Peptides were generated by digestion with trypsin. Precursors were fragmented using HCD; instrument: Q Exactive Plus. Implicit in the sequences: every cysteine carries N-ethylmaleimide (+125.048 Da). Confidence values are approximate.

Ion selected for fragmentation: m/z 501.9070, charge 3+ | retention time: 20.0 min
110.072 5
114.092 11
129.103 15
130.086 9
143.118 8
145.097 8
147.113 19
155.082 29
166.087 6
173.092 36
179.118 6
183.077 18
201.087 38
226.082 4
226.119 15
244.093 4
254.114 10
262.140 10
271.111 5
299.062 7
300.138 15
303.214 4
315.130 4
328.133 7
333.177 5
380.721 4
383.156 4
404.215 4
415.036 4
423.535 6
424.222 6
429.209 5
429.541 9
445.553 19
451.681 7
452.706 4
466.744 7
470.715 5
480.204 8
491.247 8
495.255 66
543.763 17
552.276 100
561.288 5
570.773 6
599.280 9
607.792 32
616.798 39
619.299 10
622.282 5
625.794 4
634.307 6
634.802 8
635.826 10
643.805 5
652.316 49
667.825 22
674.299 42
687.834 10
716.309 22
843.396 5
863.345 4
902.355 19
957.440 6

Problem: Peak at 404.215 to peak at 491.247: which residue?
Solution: The gap is 87.032, which matches serine (S), residue mass 87.032.

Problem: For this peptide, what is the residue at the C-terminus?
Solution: That is lysine (K).

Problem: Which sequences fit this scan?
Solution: EAAENGGDRISAADK 99%

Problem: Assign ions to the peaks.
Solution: 129.103 [y1-H2O], 130.086 [y1-NH3], 147.113 [y1], 173.092 [a2], 183.077 [b2-H2O], 201.087 [b2], 226.082 [EN-H2O internal], 244.093 [EN internal], 254.114 [b3-H2O], 262.140 [y2], 315.130 [AEN internal], 333.177 [y3], 380.721 [y7^2], 383.156 [b4-H2O], 404.215 [y4], 466.744 [y9^2], 491.247 [y5], 495.255 [y10^2], 543.763 [y11-NH3^2], 552.276 [y11^2], 607.792 [y12-H2O^2], 616.798 [y12^2], 643.805 [y13-NH3^2], 652.316 [y13^2], 687.834 [y14^2]

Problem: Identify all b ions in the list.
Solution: b2.

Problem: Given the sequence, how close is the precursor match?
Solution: The deviation from the calculated m/z of 501.9060 is +2.0 ppm.

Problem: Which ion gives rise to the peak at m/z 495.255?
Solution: The ion observed at m/z 495.255 is y10^2. It represents the last 10 residues (GGDRISAADK), charge 2+.

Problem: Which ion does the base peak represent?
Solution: m/z 552.276 represents y11^2, namely the last 11 residues (NGGDRISAADK), charge 2+.